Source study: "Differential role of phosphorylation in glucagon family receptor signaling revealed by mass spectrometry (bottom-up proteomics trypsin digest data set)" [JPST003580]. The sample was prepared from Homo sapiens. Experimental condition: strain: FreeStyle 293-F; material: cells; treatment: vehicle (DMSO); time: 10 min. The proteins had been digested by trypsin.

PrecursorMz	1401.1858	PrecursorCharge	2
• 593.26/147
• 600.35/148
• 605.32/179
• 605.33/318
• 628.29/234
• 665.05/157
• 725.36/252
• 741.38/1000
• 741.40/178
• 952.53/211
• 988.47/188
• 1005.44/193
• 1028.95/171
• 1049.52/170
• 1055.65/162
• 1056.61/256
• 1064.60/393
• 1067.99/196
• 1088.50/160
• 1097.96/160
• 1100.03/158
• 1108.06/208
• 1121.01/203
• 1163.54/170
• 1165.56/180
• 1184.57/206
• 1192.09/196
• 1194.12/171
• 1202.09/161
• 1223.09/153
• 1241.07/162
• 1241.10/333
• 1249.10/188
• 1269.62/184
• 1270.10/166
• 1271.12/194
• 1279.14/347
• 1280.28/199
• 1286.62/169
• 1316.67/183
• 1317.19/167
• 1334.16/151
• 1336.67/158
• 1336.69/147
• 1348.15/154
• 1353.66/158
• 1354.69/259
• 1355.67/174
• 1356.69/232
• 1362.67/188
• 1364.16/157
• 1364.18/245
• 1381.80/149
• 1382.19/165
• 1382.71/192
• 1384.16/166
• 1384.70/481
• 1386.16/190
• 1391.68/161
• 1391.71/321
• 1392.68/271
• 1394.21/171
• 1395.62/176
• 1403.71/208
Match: VNELDGIPLILDNC[Carbamidomethyl]NISDSNPFLTQ
Assignment confidence: 0.60
Close rivals: anything else [0.40]
Neutral mass: 2800.357 Da
Ion assignments:
m/z 605.33: y5
m/z 1395.62: y12
m/z 628.29: b6
m/z 741.38: b7
m/z 1064.60: b10
m/z 1392.68: p-NH3^2